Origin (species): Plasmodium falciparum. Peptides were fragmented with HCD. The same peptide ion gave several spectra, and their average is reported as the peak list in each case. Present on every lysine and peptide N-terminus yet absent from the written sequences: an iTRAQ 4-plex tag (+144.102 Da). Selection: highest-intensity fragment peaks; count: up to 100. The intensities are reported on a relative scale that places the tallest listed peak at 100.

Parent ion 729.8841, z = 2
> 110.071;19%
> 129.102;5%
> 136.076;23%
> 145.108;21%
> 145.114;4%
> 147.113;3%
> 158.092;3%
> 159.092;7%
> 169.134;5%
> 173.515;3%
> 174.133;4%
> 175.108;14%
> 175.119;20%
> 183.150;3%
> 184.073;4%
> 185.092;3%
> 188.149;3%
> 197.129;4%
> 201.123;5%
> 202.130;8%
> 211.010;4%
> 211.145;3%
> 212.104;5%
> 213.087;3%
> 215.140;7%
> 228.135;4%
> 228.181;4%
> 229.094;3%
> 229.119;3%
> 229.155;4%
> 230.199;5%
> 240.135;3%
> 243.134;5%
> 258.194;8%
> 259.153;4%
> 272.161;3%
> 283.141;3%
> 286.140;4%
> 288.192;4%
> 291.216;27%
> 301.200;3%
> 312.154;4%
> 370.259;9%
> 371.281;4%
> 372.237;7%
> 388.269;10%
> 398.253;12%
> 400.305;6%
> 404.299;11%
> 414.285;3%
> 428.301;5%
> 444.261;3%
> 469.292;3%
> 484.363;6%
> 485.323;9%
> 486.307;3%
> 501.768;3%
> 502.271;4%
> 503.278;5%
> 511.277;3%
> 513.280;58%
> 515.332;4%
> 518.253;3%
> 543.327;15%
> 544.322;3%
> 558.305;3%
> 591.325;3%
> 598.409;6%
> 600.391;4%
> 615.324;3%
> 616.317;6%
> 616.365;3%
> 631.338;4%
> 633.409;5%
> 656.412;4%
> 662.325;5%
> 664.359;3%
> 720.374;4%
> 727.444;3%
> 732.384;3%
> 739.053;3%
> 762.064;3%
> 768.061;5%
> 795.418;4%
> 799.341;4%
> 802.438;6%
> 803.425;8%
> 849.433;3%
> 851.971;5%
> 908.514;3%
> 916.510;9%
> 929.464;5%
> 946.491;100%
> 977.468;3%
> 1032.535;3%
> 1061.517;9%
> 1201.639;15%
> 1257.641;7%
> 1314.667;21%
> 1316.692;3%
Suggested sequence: GPVDPANWFGVR
Probability correct: 99%
Monoisotopic mass: 1457.7537 Da
Share of listed intensity explained: 37%
Cleavages seen: 6 of 11
Peaks accounted for: 145.11 tag ion | 158.09 y1-NH3 | 159.09 imm(W) | 175.12 y1 | 202.13 b1 | 283.14 internal-PAN | 312.15 internal-PVD | 370.26 a3 | 398.25 b3 | 513.28 b4 | 664.36 y5 | 795.42 b7 | 849.43 y7 | 929.46 y8-NH3 | 946.49 y8 | 1061.52 y9 | 1257.64 y11